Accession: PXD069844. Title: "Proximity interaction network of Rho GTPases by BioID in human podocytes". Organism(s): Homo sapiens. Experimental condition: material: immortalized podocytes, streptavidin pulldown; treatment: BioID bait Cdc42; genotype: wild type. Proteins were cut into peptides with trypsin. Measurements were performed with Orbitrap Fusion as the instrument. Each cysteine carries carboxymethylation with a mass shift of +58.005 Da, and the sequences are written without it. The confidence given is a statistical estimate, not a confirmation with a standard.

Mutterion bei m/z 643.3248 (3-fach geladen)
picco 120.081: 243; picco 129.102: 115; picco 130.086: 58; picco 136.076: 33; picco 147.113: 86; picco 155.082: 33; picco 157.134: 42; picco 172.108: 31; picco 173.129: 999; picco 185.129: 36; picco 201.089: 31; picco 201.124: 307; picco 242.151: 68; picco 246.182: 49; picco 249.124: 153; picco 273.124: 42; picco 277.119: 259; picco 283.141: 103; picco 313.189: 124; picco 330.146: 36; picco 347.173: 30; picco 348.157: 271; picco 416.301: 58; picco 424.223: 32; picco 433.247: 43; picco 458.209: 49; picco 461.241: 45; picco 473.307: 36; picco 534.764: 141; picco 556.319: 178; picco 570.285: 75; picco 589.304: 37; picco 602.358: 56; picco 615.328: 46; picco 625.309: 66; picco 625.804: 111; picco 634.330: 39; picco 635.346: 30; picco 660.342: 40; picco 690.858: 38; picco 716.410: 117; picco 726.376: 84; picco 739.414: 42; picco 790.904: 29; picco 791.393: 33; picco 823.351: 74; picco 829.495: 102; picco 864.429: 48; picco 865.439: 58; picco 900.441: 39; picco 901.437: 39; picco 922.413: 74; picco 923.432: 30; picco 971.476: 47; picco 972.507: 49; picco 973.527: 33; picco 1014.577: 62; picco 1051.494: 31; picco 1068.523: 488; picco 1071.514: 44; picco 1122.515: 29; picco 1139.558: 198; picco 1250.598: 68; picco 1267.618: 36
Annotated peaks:
y1	147.113
y2	246.182
y4	473.307
y5	602.358
y6	739.414
y7	900.441
y8	971.476
y9	1068.523
y9^2+	534.764
y10	1139.558
y10^2+	570.285
y11	1267.618
y12^2+	690.858
y13^2+	726.376
y14^2+	790.904
y15^2+	864.429
b2	201.124
y1-18	129.102
y1-17	130.086
y9-17	1051.494
y10-17	1122.515
y11-17	1250.598
y11-18^2+	625.309
y11-17^2+	625.804
a2	173.129
int. AL-28	157.134
int. AL	185.129
int. EA	201.089
int. LQ	242.151
int. FE-28	249.124
int. FE	277.119
int. ALQ	313.189
int. FEA-18	330.146
int. FEA	348.157
int. FEAL	461.241
Imm-F	120.081
y7 M+1	901.437
Candidates:
1. TVFEALQAPACHENLVK (secure)
Mods: only the fixed ones
Monoisotopic mass: 1926.9509 Da
Precursor mass error: +0.8 ppm
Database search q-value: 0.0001
Taxon: Homo sapiens
Precursor neutral mass: 1926.953 Da
Residues whose order the peaks leave open: T1-V2, N14-L15